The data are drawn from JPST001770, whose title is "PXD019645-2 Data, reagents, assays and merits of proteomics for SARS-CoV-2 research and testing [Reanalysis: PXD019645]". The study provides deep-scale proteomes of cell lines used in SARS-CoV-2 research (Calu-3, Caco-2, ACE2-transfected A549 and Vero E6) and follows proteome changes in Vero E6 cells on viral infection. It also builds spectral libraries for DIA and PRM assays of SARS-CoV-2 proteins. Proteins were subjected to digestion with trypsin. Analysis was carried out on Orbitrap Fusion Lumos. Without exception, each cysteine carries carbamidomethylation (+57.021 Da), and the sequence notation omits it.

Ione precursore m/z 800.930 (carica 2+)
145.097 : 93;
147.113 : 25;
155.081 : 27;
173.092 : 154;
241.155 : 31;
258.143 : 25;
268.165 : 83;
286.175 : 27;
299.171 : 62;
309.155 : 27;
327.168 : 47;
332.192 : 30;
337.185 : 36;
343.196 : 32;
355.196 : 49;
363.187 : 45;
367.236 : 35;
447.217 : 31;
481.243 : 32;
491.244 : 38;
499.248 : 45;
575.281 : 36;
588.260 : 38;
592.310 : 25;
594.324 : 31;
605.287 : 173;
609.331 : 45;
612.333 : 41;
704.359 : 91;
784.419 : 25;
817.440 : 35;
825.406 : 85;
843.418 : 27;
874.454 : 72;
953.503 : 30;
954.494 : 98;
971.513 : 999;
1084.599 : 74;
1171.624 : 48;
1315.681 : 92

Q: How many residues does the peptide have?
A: Residues: 16.

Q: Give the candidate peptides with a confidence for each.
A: TALGSSLPGLVNQTDK (99%)

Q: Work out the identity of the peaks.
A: 145.10 = a2 | 147.11 = y1 | 155.08 = b2-H2O | 173.09 = b2 | 258.14 = int LGS | 268.17 = b3-H2O | 286.18 = b3 | 343.20 = b4 | 355.20 = int SLPG | 363.19 = y3 | 367.24 = int PGLV | 491.24 = y4 | 499.25 = b6-H2O | 588.26 = y5-NH3 | 605.29 = y5 | 609.33 = int PGLVNQ | 612.33 = b7-H2O | 704.36 = y6 | 784.42 = b9 | 817.44 = y7 | 874.45 = y8 | 953.50 = y9-H2O | 954.49 = y9-NH3 | 971.51 = y9 | 1084.60 = y10 | 1171.62 = y11 | 1315.68 = y13

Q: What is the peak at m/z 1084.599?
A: m/z 1084.599 is y10: the last 10 residues (LPGLVNQTDK), charge 1+.

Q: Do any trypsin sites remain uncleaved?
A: Count: 0.